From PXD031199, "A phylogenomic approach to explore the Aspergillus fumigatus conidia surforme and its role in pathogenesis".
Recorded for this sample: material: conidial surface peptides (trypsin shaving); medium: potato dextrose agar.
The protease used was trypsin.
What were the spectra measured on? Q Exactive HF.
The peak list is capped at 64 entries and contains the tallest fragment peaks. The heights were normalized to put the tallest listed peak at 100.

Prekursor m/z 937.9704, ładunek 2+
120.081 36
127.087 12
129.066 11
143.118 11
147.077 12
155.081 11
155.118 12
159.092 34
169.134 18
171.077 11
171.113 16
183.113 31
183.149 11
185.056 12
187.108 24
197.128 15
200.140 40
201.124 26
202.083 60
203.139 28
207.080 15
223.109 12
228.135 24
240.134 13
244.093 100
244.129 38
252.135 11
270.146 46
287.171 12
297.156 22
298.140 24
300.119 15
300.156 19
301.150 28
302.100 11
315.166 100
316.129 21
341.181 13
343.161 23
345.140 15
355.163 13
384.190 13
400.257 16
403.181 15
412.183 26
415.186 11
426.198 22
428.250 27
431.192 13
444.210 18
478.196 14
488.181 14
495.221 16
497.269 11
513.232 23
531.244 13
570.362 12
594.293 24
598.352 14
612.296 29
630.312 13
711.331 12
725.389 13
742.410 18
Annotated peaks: 129.066 b2; 202.083 internal GSG; 203.139 y2; 228.135 internal GIG; 244.093 b3; 300.156 y3-NH3; 302.100 internal DEG; 315.166 a4; 343.161 b4; 403.181 internal DVTS; 415.186 internal DEGI; 426.198 b5-H2O; 428.250 internal LLSN; 444.210 b5; 513.232 b6-H2O; 531.244 b6; 612.296 b7-H2O; 630.312 b7
Peptide call: AGDVTSVDEGIGSGLLSNLA
Confidence: leaning
Also possible: none close
Observed mass: 1873.926 Da